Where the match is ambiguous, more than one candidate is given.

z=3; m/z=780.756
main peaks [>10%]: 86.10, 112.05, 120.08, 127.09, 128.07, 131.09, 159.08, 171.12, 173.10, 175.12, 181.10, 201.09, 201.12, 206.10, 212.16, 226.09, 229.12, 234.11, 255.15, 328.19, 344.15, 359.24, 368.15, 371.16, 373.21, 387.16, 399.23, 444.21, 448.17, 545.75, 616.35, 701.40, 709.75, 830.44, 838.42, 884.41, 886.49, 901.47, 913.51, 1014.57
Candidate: SAGEVDITEILPTIAEINDAIR - 0.90
Mods: none; Elemental formula: C101H170N26O37; Calculated mass: 2339.2220 Da; Share of listed intensity explained: 40%; Backbone bonds with an ion: 8 of 21; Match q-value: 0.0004; Order not shown by the fragments: S1-A2, G3-V5, D6-T13, I17-D19, A20-I21
Explained peaks: 86.10 [imm(L/I)], 131.09 [a(2)], 159.08 [b(2)], 175.12 [y(1)], 229.12 [y(4)-NH3++], 328.19 [internal VDI], 344.15 [internal EVD], 359.24 [y(3)], 444.21 [b(5)], 701.40 [y(6)], 830.44 [y(7)], 884.41 [b(9)-H2O], 901.47 [y(8)], 1014.57 [y(9)]

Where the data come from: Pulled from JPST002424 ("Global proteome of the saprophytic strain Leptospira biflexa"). Peptides were produced with trypsin as the protease. The spectra were recorded on Q Exactive.